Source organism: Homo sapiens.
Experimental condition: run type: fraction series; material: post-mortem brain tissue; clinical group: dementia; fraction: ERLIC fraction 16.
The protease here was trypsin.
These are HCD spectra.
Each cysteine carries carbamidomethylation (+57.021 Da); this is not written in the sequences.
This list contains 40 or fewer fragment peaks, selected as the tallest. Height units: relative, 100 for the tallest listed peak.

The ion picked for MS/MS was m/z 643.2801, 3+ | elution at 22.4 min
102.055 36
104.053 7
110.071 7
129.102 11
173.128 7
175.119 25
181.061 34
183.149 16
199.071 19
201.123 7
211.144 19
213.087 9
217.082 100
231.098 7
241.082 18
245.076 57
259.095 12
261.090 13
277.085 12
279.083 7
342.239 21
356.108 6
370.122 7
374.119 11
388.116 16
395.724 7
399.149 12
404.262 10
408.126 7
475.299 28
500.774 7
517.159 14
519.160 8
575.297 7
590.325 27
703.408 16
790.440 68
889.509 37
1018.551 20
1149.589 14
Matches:
- DEEEEM(ox)MEVSLDATKR, secure
PTMs: oxidation on M6
Mass error: -0.1 ppm
Intensity explained: 70%
Bond coverage: 11 of 15
From protein: Tenascin-R (TNR, Q92752)
Residues: 812-827
Stretches of unproven order: D1-E2, E4-M6, T14-K15
Marked peaks: 102.055 [imm(E)]; 104.053 [imm(M)]; 173.128 [internal SL-CO]; 175.119 [y1]; 201.123 [internal SL]; 217.082 [a2]; 245.076 [b2]; 261.090 [internal ME]; 277.085 [internal EM(ox)]; 279.083 [internal M(ox)M]; 356.108 [b3-H2O]; 374.119 [b3]; 395.724 [y7++]; 404.262 [y3]; 408.126 [internal EM(ox)M]; 475.299 [y4]; 500.774 [y9-H2O++]; 575.297 [y10++]; 590.325 [y5]; 703.408 [y6]; 790.440 [y7]; 889.509 [y8]; 1018.551 [y9]; 1149.589 [y10]